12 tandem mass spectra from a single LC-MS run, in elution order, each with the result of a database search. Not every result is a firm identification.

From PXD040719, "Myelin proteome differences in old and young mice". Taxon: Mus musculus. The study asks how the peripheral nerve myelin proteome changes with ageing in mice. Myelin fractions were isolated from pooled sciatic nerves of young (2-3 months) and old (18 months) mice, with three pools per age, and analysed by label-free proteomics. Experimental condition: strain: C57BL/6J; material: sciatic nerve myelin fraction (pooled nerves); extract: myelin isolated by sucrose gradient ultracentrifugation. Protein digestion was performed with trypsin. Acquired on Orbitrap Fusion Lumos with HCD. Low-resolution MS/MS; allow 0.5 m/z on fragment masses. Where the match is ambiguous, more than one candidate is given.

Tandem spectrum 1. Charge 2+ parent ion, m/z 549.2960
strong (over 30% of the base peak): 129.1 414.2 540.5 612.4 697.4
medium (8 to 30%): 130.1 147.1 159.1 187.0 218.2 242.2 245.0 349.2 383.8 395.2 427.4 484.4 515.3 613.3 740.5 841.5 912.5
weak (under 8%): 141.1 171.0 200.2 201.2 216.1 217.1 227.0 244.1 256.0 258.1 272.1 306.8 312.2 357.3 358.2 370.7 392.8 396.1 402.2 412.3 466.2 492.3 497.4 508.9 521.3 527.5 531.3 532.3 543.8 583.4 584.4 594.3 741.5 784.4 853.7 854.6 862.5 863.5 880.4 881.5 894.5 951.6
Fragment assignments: 147.1 -> y1 +K | 218.2 -> y2 +A | 515.3 -> y5 +PAE | 612.4 -> y6 +P | 306.8 -> y6^2+ | 740.5 -> y7 +K | 370.7 -> y7^2+ | 853.7 -> y8 +I | 427.4 -> y8^2+ | 245.0 -> b2 +ED | 358.2 -> b3 +I | 583.4 -> b5 +KP | 880.4 -> b8 +PAE | 129.1 -> y1-H2O | 200.2 -> y2-H2O | 201.2 -> y2-NH3 | 594.3 -> y6-H2O | 227.0 -> b2-H2O | 862.5 -> b8-H2O | 540.5 -> precursor-H2O^2+ | 613.3 -> y6 iso1 | 741.5 -> y7 iso1 | 881.5 -> b8 iso1
Peptide call: EDIKPPAEAK
P(correct): 99%
Matched intensity: 51%

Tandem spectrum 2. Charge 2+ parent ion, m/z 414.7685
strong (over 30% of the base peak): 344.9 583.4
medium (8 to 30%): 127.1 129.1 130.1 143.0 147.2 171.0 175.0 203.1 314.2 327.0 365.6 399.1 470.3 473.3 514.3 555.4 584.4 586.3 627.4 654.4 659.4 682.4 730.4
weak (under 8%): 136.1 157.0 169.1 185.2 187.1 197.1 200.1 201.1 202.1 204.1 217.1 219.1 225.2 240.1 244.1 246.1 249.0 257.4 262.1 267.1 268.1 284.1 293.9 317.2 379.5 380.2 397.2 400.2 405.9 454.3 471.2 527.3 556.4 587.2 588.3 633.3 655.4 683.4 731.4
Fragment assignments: 175.0 -> y1 +R | 246.1 -> y2 +A | 344.9 -> y3 +V | 583.4 -> b5 | 654.4 -> b6 +A | 157.0 -> y1-H2O | 682.4 -> y6-H2O | 225.2 -> b2-NH3 | 555.4 -> a5 | 584.4 -> b5 iso1 | 655.4 -> b6 iso1
Peptide call: KLELVAR
P(correct): 30%
Other candidates: KVLLEAR (20%); RIEAIVK (15%)

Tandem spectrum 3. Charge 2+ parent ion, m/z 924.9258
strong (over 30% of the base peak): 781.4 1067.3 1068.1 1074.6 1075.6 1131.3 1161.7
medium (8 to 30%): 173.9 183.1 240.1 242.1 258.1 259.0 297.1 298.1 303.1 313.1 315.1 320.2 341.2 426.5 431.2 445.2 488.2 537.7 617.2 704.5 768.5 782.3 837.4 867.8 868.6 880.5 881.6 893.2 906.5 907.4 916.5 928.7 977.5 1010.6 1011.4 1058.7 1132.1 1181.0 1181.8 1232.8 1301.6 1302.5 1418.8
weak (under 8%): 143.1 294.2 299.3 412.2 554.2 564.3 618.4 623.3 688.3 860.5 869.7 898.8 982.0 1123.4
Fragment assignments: 781.4 -> y7 | 880.5 -> y8 +V | 977.5 -> y9 +P | 1074.6 -> y10 +P | 1161.7 -> y11 +S | 1232.8 -> y12 +A | 1418.8 -> y14 +GE | 173.9 -> b1 +[Acetyl]-M | 303.1 -> b2 +E | 431.2 -> b3 +Q | 488.2 -> b4 +G | 617.2 -> b5 +E | 688.3 -> b6 +A | 618.4 -> b5 iso1 | 782.3 -> y7 iso1 | 1075.6 -> y10 iso1
Peptide call: [Acetyl]-MEQGEASPPVPAEHEAK
P(correct): 99%
Matched intensity: 35%

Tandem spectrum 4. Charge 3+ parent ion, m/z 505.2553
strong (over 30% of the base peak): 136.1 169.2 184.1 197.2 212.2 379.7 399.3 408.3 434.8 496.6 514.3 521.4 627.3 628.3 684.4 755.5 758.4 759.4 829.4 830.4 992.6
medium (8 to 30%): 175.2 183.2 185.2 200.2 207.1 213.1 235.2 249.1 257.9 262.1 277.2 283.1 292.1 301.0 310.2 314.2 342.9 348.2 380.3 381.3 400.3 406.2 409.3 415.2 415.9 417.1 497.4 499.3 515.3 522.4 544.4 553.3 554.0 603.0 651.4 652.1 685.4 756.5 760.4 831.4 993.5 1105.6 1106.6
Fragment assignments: 175.2 -> y1 +R | 262.1 -> y2 +S | 399.3 -> y3 +H | 200.2 -> y3^2+ | 514.3 -> y4 +D | 627.3 -> y5 +L | 758.4 -> y6 +M | 379.7 -> y6^2+ | 829.4 -> y7 +A | 415.2 -> y7^2+ | 277.2 -> y7^3+ | 992.6 -> y8 +Y | 496.6 -> y8^2+ | 1105.6 -> y9 +L | 553.3 -> y9^2+ | 603.0 -> y10^2+ +V | 651.4 -> y11^2+ +P | 434.8 -> y11^3+ | 310.2 -> b3 +[Gln->pyro-Glu]-QTP | 544.4 -> y9-H2O^2+ | 292.1 -> b3-H2O | 499.3 -> precursor-H2O^3+ | 136.1 -> Y immonium | 400.3 -> y3 iso1 | 515.3 -> y4 iso1 | 628.3 -> y5 iso1 | 759.4 -> y6 iso1 | 830.4 -> y7 iso1 | 993.5 -> y8 iso1 | 1106.6 -> y9 iso1
Peptide call: [Gln->pyro-Glu]-QTPVLYAMLDHSR
P(correct): 99%
Matched intensity: 55%

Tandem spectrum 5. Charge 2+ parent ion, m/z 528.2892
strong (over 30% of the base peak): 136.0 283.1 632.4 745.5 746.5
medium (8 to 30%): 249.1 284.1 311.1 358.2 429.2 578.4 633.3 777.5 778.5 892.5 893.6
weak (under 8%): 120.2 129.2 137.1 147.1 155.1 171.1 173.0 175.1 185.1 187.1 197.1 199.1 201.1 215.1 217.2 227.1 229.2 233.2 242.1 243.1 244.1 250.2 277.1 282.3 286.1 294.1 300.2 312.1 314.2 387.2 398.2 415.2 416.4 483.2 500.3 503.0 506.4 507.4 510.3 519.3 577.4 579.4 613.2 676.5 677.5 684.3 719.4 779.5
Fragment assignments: 175.1 -> y1 +R | 416.4 -> y3 +QL | 632.4 -> y5 +CL | 745.5 -> y6 +L | 892.5 -> y7 +F | 311.1 -> b2 +YF | 283.1 -> a2 | 120.2 -> F immonium | 633.3 -> y5 iso1 | 746.5 -> y6 iso1 | 893.6 -> y7 iso1
Peptide call: YFLCLQLR
P(correct): 95%
Matched intensity: 50%

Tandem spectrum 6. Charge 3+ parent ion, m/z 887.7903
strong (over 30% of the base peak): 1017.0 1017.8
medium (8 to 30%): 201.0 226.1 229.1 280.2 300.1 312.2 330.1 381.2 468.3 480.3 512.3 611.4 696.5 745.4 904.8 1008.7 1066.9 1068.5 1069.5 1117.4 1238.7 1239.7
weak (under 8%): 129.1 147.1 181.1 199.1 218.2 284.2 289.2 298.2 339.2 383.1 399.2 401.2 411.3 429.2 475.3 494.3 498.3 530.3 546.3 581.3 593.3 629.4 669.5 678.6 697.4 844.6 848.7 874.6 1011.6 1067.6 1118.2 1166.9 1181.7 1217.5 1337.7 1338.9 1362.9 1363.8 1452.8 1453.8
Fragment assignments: 147.1 -> y1 +K | 218.2 -> y2 +A | 289.2 -> y3 +A | 475.3 -> y5 +GE | 546.3 -> y6 +A | 745.4 -> y8 +AQ | 874.6 -> y9 +E | 1011.6 -> y10 +H | 1068.5 -> y11 +G | 1238.7 -> y13 +GL | 1337.7 -> y14 +V | 669.5 -> y14^2+ | 1452.8 -> y15 +D | 904.8 -> y18^2+ +LEL | 1017.0 -> y20^2+ +PQ | 1066.9 -> y21^2+ +V | 1117.4 -> y22^2+ +T | 1166.9 -> y23^2+ +V | 229.1 -> b2 +MP | 330.1 -> b3 +T | 429.2 -> b4 +V | 530.3 -> b5 +T | 629.4 -> b6 +V | 129.1 -> y1-H2O | 312.2 -> b3-H2O | 411.3 -> b4-H2O | 512.3 -> b5-H2O | 1069.5 -> y11 iso1 | 1239.7 -> y13 iso1 | 1338.9 -> y14 iso1 | 1453.8 -> y15 iso1
Peptide call: MPTVTVPQLELDVGLGHEAQAGEAAK
P(correct): 99%
Matched intensity: 48%

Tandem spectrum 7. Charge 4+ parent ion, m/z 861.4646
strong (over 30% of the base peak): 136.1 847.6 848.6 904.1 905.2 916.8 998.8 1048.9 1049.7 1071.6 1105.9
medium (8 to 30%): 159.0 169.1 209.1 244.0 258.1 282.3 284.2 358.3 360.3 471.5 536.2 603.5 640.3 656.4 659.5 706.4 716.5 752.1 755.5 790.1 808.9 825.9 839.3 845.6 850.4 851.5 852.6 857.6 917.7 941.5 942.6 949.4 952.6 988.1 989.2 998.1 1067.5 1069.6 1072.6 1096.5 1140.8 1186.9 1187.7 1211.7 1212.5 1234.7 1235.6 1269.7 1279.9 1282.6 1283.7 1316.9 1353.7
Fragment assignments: 845.6 -> y8 | 1316.9 -> y12 | 752.1 -> y14^2+ +SV | 916.8 -> y17^2+ +ICL | 998.1 -> y18^2+ +Y | 1048.9 -> y19^2+ +T | 1186.9 -> y21^2+ +YL | 1279.9 -> y23^2+ +GE | 358.3 -> b3 +IPF | 471.5 -> b4 +L | 1071.6 -> b11 | 1234.7 -> b12 +Y | 136.1 -> Y immonium | 1072.6 -> b11 iso1
Peptide call: IPFLATGGQGEYLTYICLSVTNKKPTQASITK
P(correct): 90%
Matched intensity: 30%

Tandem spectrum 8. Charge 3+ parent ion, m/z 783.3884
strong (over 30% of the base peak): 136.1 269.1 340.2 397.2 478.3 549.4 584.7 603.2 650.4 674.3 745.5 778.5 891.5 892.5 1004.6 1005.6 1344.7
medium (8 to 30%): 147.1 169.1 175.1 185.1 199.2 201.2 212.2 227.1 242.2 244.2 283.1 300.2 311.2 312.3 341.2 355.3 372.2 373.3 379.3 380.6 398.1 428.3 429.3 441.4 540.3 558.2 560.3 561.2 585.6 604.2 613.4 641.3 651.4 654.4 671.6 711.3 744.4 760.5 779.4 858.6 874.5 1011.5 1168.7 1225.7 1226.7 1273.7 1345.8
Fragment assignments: 175.1 -> y1 +R | 379.3 -> y3 +CT | 478.3 -> y4 +V | 549.4 -> y5 +A | 650.4 -> y6 +T | 778.5 -> y7 +Q | 891.5 -> y8 +L | 1004.6 -> y9 +I | 201.2 -> b2 +IS | 372.2 -> b4 +GN | 1011.5 -> b11 | 1273.7 -> b13 +FD | 1344.7 -> b14 +A | 760.5 -> y7-H2O | 874.5 -> y8-NH3 | 355.3 -> b4-NH3 | 654.4 -> b7-NH3 | 651.4 -> y6 iso1 | 779.4 -> y7 iso1 | 892.5 -> y8 iso1 | 1345.8 -> b14 iso1
Peptide call: ISGNLDAPEGGFDAILQTAVCTR
P(correct): 99%
Matched intensity: 43%

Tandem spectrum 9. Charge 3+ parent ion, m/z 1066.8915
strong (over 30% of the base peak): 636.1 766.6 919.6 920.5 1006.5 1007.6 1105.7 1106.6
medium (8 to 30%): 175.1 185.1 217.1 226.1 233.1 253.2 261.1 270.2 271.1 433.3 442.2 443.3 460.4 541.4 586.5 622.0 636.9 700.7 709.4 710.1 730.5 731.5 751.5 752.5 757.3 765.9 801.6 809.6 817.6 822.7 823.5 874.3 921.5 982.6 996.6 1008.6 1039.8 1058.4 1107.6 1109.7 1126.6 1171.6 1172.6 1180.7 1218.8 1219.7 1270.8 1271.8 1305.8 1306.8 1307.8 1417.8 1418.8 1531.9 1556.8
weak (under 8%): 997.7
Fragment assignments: 175.1 -> y1 +R | 751.5 -> y6 | 919.6 -> y8 +PA | 460.4 -> y8^2+ | 1006.5 -> y9 +S | 1105.7 -> y10 +V | 1218.8 -> y11 +L | 1305.8 -> y12 +S | 270.2 -> b2 +LR | 730.5 -> b6 | 1171.6 -> b10 | 586.5 -> b10^2+ | 1270.8 -> b11 +V | 636.1 -> b11^2+ | 1417.8 -> b12 +F | 709.4 -> b12^2+ | 765.9 -> b13^2+ +L | 822.7 -> b14^2+ +I | 874.3 -> b15^2+ +C | 253.2 -> b2-NH3 | 809.6 -> b7-H2O | 920.5 -> y8 iso1 | 1007.6 -> y9 iso1 | 1106.6 -> y10 iso1 | 1172.6 -> b10 iso1 | 1271.8 -> b11 iso1 | 1306.8 -> y12 iso1 | 1418.8 -> b12 iso1
Peptide call: LRPLSYPQTDVFLICFSLVSPASFENVR
P(correct): 99%
Matched intensity: 63%

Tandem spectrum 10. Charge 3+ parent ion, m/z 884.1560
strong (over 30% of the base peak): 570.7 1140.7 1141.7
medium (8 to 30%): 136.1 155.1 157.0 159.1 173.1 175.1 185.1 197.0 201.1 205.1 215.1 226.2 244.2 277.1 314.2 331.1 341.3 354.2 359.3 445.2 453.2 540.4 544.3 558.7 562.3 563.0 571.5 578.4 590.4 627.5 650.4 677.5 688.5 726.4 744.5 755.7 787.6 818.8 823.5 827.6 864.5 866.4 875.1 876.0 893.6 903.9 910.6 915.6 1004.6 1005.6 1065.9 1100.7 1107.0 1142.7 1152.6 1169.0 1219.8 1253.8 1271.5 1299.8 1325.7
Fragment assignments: 175.1 -> y1 +R | 359.3 -> y3 +AI | 688.5 -> y6 +TID | 787.6 -> y7 +V | 915.6 -> y8 +Q | 1140.7 -> y10 +PQ | 570.7 -> y10^2+ | 1253.8 -> y11 +L | 627.5 -> y11^2+ | 201.1 -> b2 +SI | 314.2 -> b3 +I | 445.2 -> b4 +M | 341.3 -> y3-H2O | 590.4 -> b5-H2O | 1004.6 -> b9-H2O | 173.1 -> a2 | 136.1 -> Y immonium | 1141.7 -> y10 iso1
Peptide call: SIIMYLTSLFEVLPQQVTIDAIR
P(correct): 90%
Matched intensity: 44%

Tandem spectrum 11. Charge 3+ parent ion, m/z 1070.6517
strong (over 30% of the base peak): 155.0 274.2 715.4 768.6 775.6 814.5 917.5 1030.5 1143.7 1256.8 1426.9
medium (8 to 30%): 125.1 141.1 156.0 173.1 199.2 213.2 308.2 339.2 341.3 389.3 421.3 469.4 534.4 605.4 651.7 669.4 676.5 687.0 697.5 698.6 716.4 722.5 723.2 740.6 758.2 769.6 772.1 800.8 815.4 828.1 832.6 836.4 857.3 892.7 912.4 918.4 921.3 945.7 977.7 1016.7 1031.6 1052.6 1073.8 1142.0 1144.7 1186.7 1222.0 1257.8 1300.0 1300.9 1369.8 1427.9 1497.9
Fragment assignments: 274.2 -> y2 +VR | 389.3 -> y3 +D | 715.4 -> y6 +PTQ | 814.5 -> y7 +V | 917.5 -> y8 +C | 1030.5 -> y9 +L | 1143.7 -> y10 +L | 1256.8 -> y11 +L | 1369.8 -> y12 +L | 1426.9 -> y13 +G | 1497.9 -> y14 +A | 1222.0 -> y24^2+ | 469.4 -> b5 | 669.4 -> b7 +SL | 768.6 -> b8 +V | 651.7 -> b13^2+ | 687.0 -> b14^2+ +A | 722.5 -> b15^2+ +A | 772.1 -> b16^2+ +V | 800.8 -> b17^2+ +G | 857.3 -> b18^2+ +L | 892.7 -> b19^2+ +A | 921.3 -> b20^2+ +G | 977.7 -> b21^2+ +L | 697.5 -> y6-H2O | 912.4 -> b20-H2O^2+ | 740.6 -> a8 | 716.4 -> y6 iso1 | 769.6 -> b8 iso1 | 815.4 -> y7 iso1 | 918.4 -> y8 iso1 | 1031.6 -> y9 iso1 | 1144.7 -> y10 iso1 | 1257.8 -> y11 iso1 | 1427.9 -> y13 iso1
Peptide call: AGKLVSLVPPLLLAAVGLAGLLLLCVPTQDVR
P(correct): 99%
Matched intensity: 64%

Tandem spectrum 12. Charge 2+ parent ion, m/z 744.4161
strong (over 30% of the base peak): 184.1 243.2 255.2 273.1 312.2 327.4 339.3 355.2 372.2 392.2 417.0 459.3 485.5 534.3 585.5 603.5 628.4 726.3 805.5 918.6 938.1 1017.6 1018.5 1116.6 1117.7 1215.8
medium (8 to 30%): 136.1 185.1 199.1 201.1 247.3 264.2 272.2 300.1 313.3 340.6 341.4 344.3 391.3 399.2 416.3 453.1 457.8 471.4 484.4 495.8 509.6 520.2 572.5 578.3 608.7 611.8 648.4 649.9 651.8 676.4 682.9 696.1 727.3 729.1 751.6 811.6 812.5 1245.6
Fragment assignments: 416.3 -> y3 +LRK | 676.4 -> y5 +ME | 805.5 -> y6 +E | 918.6 -> y7 +I | 1017.6 -> y8 +V | 1116.6 -> y9 +V | 1215.8 -> y10 +V | 273.1 -> b3 +GSQ | 372.2 -> b4 +V | 471.4 -> b5 +V | 812.5 -> b8 +VIE | 255.2 -> b3-H2O | 355.2 -> b4-NH3 | 344.3 -> a4 | 1018.5 -> y8 iso1 | 1117.7 -> y9 iso1
Peptide call: GSQVVVIEMELRK
P(correct): 99%
Matched intensity: 36%